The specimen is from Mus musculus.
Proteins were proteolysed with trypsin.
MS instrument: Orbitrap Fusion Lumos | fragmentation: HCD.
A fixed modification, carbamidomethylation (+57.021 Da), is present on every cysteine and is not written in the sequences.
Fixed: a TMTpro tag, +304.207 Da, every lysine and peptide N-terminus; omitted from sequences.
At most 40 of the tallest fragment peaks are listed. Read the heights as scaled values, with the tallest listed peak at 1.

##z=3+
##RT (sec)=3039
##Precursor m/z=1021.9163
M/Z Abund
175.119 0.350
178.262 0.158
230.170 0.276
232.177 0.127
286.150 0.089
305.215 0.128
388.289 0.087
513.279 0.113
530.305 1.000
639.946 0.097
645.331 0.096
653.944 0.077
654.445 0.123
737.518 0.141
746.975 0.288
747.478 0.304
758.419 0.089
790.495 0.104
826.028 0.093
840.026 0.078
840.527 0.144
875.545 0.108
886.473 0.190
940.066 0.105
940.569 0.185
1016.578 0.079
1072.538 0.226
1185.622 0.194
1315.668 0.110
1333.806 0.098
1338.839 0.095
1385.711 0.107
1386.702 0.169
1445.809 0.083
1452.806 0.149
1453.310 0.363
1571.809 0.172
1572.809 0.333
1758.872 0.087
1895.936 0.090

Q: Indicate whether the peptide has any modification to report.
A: No, nothing to report.

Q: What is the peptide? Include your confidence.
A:
1) KKHADSVAELGEQIDNLQR: almost certain

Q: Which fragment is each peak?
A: 530.305 [y4]; 175.119 [y1]; 747.478 [b5^2+ iso1]; 746.975 [b5^2+]; 1072.538 [y9]; 1185.622 [y10]; 886.473 [y7]; 940.569 [b9^2+ iso1]; 1571.809 [y14]; 1386.702 [y12 iso1]; 840.527 [b7^2+ iso1]; 737.518 [b1]; 305.215 [intact tag]; 654.445 [b3^2+ iso1]; 513.279 [y4-NH3]; 875.545 [b8^2+]; 1385.711 [y12]; 940.066 [b9^2+]; 790.495 [b6^2+]; 645.331 [y5]; 286.150 [y2-NH3]; 758.419 [y6]; 840.026 [b7^2+]; 653.944 [b3^2+]